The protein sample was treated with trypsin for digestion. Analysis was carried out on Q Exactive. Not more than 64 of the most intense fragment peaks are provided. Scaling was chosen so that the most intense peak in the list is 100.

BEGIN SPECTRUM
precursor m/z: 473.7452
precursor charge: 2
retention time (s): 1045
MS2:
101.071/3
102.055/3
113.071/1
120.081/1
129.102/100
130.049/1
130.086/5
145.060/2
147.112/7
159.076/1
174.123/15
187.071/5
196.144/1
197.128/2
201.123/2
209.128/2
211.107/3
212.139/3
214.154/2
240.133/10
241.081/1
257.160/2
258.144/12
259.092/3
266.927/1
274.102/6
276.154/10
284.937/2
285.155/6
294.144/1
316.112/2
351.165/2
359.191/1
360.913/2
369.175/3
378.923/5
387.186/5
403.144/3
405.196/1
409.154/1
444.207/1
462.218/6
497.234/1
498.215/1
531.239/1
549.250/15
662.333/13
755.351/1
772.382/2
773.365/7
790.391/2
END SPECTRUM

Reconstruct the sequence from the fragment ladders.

Neutral mass 945.476 Da (precursor m/z 473.7452, 2+).

In the y series, reading runs from the C-terminus and begins at water plus a proton (19.018):
y1 147.112: +128.094 = K
y2 276.154: +129.042 = E
y3 405.196: +129.042 = E
y4 462.218: +57.022 = G
y5 549.250: +87.032 = S
y6 662.333: +113.083 = L/I
y7 790.391: +128.058 = Q
MH+ exceeds the last y ion by 156.09, corresponding to V with the terminal +57.02

The peptide [Carbamidomethyl]-VQLSGEEK is the match, with a theoretical mass of 945.477 Da. These steps cannot tell L from I.

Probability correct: 0.90
Ions assigned: 101.071 -> Q immonium | 102.055 -> E immonium | 129.102 -> a(1) | 130.086 -> y(1)-NH3 | 145.060 -> SG internal | 147.112 -> y(1) | 159.076 -> GE-CO internal | 187.071 -> GE internal | 201.123 -> LS internal | 241.081 -> EE-H2O internal | 257.160 -> a(2) | 258.144 -> y(2)-H2O | 259.092 -> EE internal | 274.102 -> SGE internal | 276.154 -> y(2) | 285.155 -> b(2) | 316.112 -> GEE internal | 387.186 -> y(3)-H2O | 403.144 -> SGEE internal | 405.196 -> y(3) | 444.207 -> y(4)-H2O | 462.218 -> y(4) | 531.239 -> y(5)-H2O | 549.250 -> y(5) | 662.333 -> y(6) | 772.382 -> y(7)-H2O | 773.365 -> y(7)-NH3 | 790.391 -> y(7)